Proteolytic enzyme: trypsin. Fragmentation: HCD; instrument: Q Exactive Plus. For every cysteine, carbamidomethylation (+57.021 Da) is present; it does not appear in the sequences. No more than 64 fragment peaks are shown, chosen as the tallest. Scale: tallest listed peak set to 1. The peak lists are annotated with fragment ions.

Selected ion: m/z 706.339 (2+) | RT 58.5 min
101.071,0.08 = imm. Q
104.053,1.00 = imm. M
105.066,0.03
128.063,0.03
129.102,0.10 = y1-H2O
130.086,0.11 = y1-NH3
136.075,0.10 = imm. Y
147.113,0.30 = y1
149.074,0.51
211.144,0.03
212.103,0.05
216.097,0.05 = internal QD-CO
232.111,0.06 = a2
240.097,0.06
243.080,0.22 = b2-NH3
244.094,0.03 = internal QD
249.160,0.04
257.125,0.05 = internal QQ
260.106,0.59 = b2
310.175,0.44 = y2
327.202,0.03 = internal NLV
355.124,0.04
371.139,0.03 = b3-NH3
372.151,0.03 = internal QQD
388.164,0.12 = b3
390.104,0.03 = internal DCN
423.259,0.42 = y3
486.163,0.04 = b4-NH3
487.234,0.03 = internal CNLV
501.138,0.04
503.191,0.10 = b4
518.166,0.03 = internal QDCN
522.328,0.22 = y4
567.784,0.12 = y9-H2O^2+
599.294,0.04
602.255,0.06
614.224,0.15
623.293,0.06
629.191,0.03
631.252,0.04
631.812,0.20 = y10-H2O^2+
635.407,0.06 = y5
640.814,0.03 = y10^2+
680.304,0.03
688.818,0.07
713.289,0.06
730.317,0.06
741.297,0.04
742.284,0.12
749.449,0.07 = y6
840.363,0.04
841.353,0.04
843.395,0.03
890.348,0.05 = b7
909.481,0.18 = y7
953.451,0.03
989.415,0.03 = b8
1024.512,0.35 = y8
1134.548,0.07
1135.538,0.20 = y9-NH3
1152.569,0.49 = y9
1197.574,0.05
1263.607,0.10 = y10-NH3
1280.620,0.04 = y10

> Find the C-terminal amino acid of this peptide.
Lysine, K.

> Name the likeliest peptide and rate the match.
MQQDCNLVLYK (0.99)

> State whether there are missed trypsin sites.
Count: 0.

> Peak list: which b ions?
b2, b3, b4, b7 and b8.

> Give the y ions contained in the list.
y1, y2, y3, y4, y5, y6, y7, y8, y9 and y10.

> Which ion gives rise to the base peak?
The peak at m/z 104.053 is imm. M: the immonium ion of methionine.